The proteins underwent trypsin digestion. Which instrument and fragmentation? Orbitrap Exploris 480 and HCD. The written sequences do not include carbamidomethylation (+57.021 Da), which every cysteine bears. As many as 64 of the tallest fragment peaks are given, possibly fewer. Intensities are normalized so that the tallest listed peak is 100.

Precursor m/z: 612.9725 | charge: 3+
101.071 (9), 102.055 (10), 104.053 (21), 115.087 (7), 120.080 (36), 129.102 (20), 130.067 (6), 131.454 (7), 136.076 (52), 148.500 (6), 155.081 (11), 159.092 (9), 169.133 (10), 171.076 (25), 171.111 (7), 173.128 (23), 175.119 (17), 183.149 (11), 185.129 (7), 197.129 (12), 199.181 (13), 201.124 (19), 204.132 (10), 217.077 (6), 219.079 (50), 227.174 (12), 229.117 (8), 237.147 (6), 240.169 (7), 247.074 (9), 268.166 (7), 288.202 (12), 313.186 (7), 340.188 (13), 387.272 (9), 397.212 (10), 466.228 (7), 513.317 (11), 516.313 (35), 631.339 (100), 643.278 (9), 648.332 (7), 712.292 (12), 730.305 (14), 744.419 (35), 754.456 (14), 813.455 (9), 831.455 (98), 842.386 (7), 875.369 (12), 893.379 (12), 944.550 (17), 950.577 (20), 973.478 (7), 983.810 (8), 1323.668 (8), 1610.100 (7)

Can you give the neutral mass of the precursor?
1835.896 Da, i.e. (m/z − 1.00728) × 3.

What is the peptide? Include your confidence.
  DMGPIESYLSIDEVIR 0.99

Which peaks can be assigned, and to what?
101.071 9 n/a
102.055 10 imm(E)
104.053 21 imm(M)
115.087 7 n/a
120.080 36 n/a
129.102 20 n/a
130.067 6 n/a
131.454 7 n/a
136.076 52 imm(Y)
148.500 6 n/a
155.081 11 internal GP
159.092 9 n/a
169.133 10 n/a
171.076 25 n/a
171.111 7 n/a
173.128 23 internal LS-CO
175.119 17 y(1)
183.149 11 n/a
185.129 7 n/a
197.129 12 n/a
199.181 13 n/a
201.124 19 internal LS
204.132 10 n/a
217.077 6 n/a
219.079 50 a(2)
227.174 12 n/a
229.117 8 internal ID
237.147 6 n/a
240.169 7 n/a
247.074 9 b(2)
268.166 7 internal GPI
288.202 12 y(2)
313.186 7 n/a
340.188 13 internal PIE
387.272 9 y(3)
397.212 10 n/a
466.228 7 n/a
513.317 11 n/a
516.313 35 y(4)
631.339 100 y(5)
643.278 9 b(6)
648.332 7 n/a
712.292 12 b(7)-H2O
730.305 14 b(7)
744.419 35 y(6)
754.456 14 n/a
813.455 9 n/a
831.455 98 y(7)
842.386 7 n/a
875.369 12 n/a
893.379 12 n/a
944.550 17 n/a
950.577 20 n/a
973.478 7 n/a
983.810 8 n/a
1323.668 8 y(11)
1610.100 7 n/a

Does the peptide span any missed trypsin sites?
There are none.

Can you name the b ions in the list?
b2, b6 and b7.